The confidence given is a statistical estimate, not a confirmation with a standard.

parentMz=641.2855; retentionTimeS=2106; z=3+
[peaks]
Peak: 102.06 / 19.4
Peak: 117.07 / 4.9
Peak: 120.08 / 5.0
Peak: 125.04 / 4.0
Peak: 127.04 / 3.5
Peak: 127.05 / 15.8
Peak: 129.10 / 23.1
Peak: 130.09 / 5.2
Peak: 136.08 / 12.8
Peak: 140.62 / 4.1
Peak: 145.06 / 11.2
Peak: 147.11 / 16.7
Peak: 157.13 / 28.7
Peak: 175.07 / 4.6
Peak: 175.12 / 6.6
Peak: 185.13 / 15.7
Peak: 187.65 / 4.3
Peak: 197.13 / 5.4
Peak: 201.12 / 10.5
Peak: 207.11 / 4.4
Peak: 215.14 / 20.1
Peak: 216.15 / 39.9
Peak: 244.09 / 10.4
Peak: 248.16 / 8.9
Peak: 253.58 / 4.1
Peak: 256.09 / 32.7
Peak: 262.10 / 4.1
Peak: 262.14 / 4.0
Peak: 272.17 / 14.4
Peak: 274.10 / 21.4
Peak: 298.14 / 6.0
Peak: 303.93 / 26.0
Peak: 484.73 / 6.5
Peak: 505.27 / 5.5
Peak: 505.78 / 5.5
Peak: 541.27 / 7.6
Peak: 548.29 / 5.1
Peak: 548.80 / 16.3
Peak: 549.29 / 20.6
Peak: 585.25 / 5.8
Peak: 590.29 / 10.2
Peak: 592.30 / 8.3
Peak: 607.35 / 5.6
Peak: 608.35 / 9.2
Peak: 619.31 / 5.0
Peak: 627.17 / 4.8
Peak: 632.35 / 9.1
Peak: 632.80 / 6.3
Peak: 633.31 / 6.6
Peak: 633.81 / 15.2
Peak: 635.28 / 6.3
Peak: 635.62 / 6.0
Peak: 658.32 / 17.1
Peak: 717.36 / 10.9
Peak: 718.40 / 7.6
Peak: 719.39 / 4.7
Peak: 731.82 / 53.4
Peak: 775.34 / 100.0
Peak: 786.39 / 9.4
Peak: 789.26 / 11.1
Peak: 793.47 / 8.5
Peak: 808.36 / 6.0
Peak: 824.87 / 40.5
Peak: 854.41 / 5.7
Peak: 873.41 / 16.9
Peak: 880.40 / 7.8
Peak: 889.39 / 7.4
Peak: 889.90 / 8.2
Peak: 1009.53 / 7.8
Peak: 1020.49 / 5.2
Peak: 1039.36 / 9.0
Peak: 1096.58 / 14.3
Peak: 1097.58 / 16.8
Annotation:
775.34: y15²⁺
731.82: y14²⁺
824.87: y16²⁺
256.09: b3-H2O
129.10: y1-H2O
274.10: b3
102.06: imm(E)
147.11: y1
127.05: b2-H2O
145.06: b2
590.29: y6
880.40: y17-H2O²⁺
889.39: y17²⁺
635.28: precursor-H2O³⁺
808.36: y8
130.09: y1-NH3
117.07: a2
262.14: y2
Rank 1: GSEVSPRPGSC[+57.0215]SMGPSSDK
How sure: 90%
Elemental formula: C75H124N24O31S2; Theoretical neutral mass: 1920.8306 Da; Precursor mass error: +2.1 ppm; Intensity explained: 41%; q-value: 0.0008; Source protein: Semaphorin-4A (Sema4a, Q62178); Residues: 369-387; Precursor neutral mass: 1920.835 Da; Residues whose order the peaks leave open: G1-S2, P6-C11, S12-M13, G14-S17

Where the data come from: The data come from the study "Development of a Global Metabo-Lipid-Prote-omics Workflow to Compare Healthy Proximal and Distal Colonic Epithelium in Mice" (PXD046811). Species: Mus musculus. Sample details: genotype: wild type; health: healthy. Proteins were digested with trypsin. Acquisition details: instrument Q Exactive HF-X, fragmentation HCD.